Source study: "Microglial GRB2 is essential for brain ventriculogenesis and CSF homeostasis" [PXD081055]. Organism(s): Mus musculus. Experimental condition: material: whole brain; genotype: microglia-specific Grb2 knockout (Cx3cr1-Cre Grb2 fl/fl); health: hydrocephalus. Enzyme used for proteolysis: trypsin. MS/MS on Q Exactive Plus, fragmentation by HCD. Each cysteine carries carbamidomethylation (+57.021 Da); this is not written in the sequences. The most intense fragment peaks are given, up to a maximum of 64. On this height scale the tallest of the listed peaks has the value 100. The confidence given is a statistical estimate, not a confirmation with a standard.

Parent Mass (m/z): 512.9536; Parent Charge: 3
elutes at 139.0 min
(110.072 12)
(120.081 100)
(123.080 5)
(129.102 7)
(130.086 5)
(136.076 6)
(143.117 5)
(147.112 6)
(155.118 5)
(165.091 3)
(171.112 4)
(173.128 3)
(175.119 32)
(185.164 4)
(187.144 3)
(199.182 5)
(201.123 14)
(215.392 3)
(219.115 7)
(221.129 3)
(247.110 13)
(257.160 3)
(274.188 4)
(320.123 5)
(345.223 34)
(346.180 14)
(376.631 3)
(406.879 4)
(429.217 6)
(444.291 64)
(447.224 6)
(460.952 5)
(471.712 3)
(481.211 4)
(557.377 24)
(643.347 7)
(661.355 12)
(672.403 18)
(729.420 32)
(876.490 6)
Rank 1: M[Oxidation]VVTLTFGDIVAVR (prob. 99%)
Chemical formula: C69H117N17O20S
Monoisotopic mass: 1535.8382 Da
Error: +0.5 ppm
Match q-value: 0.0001
Precursor neutral mass: 1535.839 Da
Order not fixed by the main ion series: M1-V2, L5-T6
Peaks accounted for:
120.081 → immonium F
143.117 → int VA-CO
171.112 → int VA
173.128 → int VT-CO
175.119 → y1
201.123 → int VT
219.115 → a2
247.110 → b2
257.160 → y2-NH3
274.188 → y2
320.123 → int FGD
345.223 → y3
346.180 → b3
429.217 → b4-H2O
444.291 → y4
447.224 → b4
557.377 → y5
643.347 → b6-H2O
661.355 → b6
672.403 → y6
729.420 → y7
876.490 → y8